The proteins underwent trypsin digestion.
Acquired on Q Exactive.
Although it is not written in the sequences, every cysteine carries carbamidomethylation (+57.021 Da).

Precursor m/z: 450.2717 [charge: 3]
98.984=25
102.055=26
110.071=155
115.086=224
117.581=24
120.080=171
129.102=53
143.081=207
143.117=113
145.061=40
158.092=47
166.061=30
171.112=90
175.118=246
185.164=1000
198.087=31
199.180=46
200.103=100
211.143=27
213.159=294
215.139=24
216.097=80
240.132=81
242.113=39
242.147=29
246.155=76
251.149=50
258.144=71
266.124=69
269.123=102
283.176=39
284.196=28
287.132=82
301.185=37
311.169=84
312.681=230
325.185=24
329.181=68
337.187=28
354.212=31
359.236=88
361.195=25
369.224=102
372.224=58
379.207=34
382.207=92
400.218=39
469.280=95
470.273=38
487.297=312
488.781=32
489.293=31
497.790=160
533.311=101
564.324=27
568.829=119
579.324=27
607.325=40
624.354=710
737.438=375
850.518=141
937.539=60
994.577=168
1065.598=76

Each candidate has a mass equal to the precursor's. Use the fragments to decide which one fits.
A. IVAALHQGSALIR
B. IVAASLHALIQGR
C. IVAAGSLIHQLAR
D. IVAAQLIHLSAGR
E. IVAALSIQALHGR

Answer: C, IVAAGSLIHQLAR. Number of matched b and y ions: 8 for A, 8 for B, 16 for C, 8 for D and 8 for E.

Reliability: secure, 99%
Ion assignments: 110.071 = H immonium, 115.086 = internal-AA-CO, 143.081 = internal-AA, 143.117 = internal-VA-CO, 145.061 = internal-GS, 158.092 = y1-NH3, 171.112 = internal-VA, 175.118 = y1, 185.164 = a2, 198.087 = internal-AGS-H2O, 200.103 = internal-AAG, 213.159 = b2, 216.097 = internal-AGS, 240.132 = internal-GSL-H2O, 242.147 = internal-QL, 246.155 = y2, 251.149 = internal-IH, 258.144 = internal-GSL, 266.124 = internal-HQ, 284.196 = b3, 287.132 = internal-AAGS, 312.681 = y5^2+, 329.181 = internal-AGSL, 359.236 = y3, 369.224 = y6^2+, 379.207 = internal-IHQ, 469.280 = y8^2+, 470.273 = y4-NH3, 487.297 = y4, 488.781 = y9-H2O^2+, 497.790 = y9^2+, 533.311 = y10^2+, 568.829 = y11^2+, 607.325 = y5-NH3, 624.354 = y5, 737.438 = y6, 850.518 = y7, 994.577 = y9